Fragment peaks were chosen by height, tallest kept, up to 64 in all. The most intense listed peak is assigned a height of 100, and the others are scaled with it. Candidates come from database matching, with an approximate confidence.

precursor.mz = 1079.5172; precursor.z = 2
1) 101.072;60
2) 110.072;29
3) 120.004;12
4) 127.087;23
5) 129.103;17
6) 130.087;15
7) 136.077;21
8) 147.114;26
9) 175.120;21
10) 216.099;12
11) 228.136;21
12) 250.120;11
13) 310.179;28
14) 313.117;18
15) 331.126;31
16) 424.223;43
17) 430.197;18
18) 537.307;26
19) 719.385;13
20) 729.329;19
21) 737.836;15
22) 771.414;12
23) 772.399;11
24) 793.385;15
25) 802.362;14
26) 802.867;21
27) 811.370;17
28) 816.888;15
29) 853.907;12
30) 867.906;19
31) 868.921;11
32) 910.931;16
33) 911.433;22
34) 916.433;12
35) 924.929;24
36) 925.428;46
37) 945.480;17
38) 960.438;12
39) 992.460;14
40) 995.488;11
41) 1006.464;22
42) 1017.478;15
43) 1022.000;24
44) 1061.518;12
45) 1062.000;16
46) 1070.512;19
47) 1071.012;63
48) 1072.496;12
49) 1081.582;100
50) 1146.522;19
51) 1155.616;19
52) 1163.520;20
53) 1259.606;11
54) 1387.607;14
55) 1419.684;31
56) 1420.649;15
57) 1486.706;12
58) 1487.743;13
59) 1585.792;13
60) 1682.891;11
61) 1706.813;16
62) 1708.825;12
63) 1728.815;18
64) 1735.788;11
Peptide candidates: {"DSQVNQNLLESHSFINYK plus a sodium ion in place of a proton (+21.982 Da), site not determined": "90%"}
Protein's organism: Candida albicans
Peak assignments: 1071.012 is prec-17^2, 101.072 is imm Q, 925.428 is b16^2+i, 424.223 is y3, 331.126 is b3, 110.072 is imm H, 310.179 is y2, 147.114 is y1, 537.307 is y4, 924.929 is b16^2, 1022.000 is y17^2, 1006.464 is b17^2, 228.136 is internal QV, 136.077 is imm Y, 802.867 is b14-17^2, 1163.520 is b10, 1146.522 is y9, 867.906 is b15^2, 1070.512 is prec-18^2, 729.329 is b13-17^2, 1728.815 is y14, 313.117 is b3-18, 430.197 is b4, 129.103 is y1-18, 811.370 is b14^2, 130.087 is y1-17, 737.836 is b13^2, 802.362 is b14-18^2, 1387.607 is b12, 1486.706 is y12, 216.099 is internal SQ, 771.414 is y6, 916.433 is b16-17^2, 1259.606 is y10, 995.488 is y8

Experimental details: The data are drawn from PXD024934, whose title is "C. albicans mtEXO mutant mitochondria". Taxonomy: Candida albicans. Proteins were proteolysed with trypsin. Acquired on LTQ Orbitrap Elite with HCD.